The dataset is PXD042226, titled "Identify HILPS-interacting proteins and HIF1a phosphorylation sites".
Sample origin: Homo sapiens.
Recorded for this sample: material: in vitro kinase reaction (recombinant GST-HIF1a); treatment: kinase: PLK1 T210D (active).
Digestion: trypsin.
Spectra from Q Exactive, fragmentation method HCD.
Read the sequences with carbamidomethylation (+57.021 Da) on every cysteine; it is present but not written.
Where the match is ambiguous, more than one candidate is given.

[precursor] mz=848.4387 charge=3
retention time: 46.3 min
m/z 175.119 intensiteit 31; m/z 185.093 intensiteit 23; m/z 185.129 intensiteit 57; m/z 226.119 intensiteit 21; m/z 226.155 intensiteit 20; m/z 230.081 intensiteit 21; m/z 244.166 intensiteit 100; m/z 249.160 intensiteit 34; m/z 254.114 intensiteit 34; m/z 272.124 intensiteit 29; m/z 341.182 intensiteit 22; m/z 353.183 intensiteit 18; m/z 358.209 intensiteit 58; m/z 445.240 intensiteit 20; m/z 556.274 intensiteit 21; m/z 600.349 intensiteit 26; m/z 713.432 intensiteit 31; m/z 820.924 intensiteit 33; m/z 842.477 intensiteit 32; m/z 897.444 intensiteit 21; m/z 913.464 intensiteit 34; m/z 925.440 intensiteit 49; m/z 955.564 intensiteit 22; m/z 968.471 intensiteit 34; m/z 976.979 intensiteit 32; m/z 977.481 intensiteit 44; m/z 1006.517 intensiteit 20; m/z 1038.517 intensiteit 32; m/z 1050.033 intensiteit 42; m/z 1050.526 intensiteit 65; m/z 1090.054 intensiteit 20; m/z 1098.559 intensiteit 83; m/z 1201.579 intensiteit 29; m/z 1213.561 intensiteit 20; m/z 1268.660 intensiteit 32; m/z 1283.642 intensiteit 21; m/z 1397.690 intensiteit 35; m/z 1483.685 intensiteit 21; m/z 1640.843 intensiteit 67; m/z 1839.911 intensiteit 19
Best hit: unidentified